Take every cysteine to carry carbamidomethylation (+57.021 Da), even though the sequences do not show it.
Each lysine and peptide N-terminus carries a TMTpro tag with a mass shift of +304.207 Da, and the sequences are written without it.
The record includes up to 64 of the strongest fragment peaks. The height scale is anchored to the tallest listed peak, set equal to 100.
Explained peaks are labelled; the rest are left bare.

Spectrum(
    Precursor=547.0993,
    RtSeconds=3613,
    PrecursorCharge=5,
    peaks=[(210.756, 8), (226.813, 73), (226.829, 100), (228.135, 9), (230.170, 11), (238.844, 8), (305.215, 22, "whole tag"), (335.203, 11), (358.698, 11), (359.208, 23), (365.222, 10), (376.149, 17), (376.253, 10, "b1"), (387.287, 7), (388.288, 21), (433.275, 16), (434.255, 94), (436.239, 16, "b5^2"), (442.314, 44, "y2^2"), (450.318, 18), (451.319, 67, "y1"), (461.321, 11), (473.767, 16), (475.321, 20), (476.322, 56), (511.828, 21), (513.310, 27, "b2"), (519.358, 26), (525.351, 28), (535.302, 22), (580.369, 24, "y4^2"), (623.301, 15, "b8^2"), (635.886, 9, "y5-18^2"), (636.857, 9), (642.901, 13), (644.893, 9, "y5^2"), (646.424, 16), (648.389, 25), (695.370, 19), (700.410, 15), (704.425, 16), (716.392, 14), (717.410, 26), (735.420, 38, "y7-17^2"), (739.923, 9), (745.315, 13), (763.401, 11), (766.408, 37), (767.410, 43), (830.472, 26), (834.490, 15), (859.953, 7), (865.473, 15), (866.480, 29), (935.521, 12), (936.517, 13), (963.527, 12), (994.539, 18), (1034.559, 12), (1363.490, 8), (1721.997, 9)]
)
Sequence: AHPFNQMDTPEEFKK
Probability correct: 99%
PTMs: only the fixed ones | Formula: C105[13C]21H194N24[15N]6O34S | Theoretical neutral mass: 2730.4621 Da | Precursor error: -0.7 ppm | Share of listed intensity explained: 21% | Bond coverage: 8 of 14 | Source protein: Maleylacetoacetate isomerase / glutathione S-transferase (maiA, Q6MR10) | Location: 212-226 | Organism: Bdellovibrio bacteriovorus

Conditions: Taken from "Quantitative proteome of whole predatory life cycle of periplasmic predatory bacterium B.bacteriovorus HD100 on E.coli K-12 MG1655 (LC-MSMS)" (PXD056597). This one is from Bdellovibrio bacteriovorus HD100. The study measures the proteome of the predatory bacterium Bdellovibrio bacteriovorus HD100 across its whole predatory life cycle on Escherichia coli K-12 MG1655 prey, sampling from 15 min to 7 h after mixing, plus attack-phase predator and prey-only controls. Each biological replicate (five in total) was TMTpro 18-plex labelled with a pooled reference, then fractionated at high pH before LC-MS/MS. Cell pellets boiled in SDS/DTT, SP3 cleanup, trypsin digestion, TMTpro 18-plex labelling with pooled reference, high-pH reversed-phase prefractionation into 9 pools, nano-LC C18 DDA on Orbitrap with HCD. Conditions of this sample: strain: HD100 and K-12 MG1655; material: cell pellet; genotype: wild type; medium: Ca/HEPES buffer. Enzyme: trypsin. The instrument was Orbitrap Fusion Lumos.